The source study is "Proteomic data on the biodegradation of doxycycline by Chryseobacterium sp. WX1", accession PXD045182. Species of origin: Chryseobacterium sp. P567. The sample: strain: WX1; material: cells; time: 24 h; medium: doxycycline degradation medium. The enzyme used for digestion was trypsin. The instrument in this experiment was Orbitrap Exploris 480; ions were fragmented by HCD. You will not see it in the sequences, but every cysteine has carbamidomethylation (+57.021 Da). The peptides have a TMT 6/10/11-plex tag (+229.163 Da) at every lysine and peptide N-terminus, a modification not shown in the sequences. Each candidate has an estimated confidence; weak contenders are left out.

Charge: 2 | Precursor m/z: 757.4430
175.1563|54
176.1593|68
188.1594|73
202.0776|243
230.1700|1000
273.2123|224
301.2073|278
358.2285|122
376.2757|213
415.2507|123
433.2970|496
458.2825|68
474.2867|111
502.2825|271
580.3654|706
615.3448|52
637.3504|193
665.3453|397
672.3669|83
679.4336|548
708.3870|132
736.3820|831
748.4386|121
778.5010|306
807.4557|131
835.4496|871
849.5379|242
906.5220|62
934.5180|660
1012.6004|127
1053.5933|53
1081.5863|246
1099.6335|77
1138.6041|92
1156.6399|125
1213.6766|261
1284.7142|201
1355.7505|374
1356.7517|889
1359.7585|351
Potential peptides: {"AGGSYAVVFGK": "99%"}
Error: +0.6 ppm | Matched intensity: 78% | Bond coverage: 10 of 10 | From protein: Bifunctional aconitate hydratase 2/2-methylisocitrate dehydratase (EU348_13130, A0A411DP37)
Annotated peaks: 230.1700: intact tag, 835.4496: b7, 736.3820: b6, 580.3654: y3, 934.5180: b8, 679.4336: y4, 433.2970: y2, 665.3453: b5, 778.5010: y5, 301.2073: b1, 502.2825: b4, 1213.6766: y10, 1081.5863: b9, 849.5379: y6, 273.2123: a1, 376.2757: y1, 637.3504: a5, 708.3870: a6, 807.4557: a7, 1012.6004: y7, 415.2507: b3, 358.2285: b2, 748.4386: p-H2O 2+, 474.2867: a4, 1138.6041: b10, 1099.6335: y8, 906.5220: a8, 1053.5933: a9